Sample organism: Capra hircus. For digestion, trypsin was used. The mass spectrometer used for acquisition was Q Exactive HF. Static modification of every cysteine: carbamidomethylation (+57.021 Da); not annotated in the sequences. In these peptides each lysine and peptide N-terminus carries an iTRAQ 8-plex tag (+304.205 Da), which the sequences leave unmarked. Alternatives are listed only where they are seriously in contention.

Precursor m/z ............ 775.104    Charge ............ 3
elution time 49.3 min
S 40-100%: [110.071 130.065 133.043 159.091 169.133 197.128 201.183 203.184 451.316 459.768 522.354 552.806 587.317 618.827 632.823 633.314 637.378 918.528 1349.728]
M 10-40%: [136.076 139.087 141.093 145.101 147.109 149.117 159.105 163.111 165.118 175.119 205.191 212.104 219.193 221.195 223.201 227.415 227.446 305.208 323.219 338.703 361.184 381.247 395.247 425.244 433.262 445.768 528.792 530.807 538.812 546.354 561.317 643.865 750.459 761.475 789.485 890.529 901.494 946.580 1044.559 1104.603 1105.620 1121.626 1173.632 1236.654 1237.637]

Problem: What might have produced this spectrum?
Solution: RNTLEWCLPVIDAK 99%

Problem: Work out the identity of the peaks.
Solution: y(1) 451.316; y(2) 522.354; y(3) 637.378; y(4) 750.459; y(6) 946.580; b(3) 2+ 338.703; b(4) 789.485; b(4) 2+ 395.247; b(5) 918.528; b(5) 2+ 459.768; b(6) 1104.603; b(6) 2+ 552.806; b(7) 2+ 632.823; a(5) 890.529; immonium C(cam) 133.043; immonium W 159.091

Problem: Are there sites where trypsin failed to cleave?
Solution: Yes: after R1 (1 in all).

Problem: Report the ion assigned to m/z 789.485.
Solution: The ion b(4) gives the peak at m/z 789.485; it corresponds to the first 4 residues (RNTL), charge 1+.